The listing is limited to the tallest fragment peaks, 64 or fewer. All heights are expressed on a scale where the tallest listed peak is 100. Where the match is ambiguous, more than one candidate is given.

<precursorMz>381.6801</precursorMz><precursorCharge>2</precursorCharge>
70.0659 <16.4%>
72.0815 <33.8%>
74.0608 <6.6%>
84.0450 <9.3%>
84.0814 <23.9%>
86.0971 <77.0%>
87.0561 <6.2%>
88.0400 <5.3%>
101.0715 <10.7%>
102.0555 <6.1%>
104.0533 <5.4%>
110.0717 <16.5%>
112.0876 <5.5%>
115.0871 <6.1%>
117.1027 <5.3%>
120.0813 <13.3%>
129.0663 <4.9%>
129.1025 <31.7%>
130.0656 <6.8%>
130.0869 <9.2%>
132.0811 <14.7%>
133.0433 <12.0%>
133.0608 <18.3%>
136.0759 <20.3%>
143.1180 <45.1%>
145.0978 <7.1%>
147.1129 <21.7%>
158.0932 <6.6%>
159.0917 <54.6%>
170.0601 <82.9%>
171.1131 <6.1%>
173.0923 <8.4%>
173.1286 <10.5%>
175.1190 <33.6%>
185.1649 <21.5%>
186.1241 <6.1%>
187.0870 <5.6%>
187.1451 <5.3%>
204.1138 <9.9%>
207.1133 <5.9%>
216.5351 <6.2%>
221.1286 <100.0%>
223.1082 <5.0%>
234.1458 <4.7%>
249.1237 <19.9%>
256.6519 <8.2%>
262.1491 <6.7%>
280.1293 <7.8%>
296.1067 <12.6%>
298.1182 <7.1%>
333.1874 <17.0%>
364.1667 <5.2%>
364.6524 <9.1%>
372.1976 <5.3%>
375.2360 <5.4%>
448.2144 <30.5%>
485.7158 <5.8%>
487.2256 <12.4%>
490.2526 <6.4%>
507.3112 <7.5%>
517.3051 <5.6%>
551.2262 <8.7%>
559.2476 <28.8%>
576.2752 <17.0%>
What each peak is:
m/z 175.12: y1+
m/z 448.21: y4+
m/z 576.28: y6+
m/z 158.09: y1-NH3+
m/z 487.23: y5-H2O+
m/z 559.25: y6-NH3+
m/z 280.13: y6-NH3++
m/z 74.06: imm(T)
m/z 88.04: imm(D)
m/z 112.09: imm(R-NH3)
m/z 159.09: imm(W)
Proposed sequence: WAGGDTR, moderate
Measured neutral mass: 761.346 Da

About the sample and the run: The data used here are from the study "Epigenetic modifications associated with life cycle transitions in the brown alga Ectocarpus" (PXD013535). Species sampled: Ectocarpus siliculosus. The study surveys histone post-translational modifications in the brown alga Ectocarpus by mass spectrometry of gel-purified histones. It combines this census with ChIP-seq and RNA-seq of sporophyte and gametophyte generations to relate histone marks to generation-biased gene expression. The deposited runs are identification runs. Proteolytic enzyme: trypsin. Instrument: Q Exactive HF-X; fragmentation: HCD.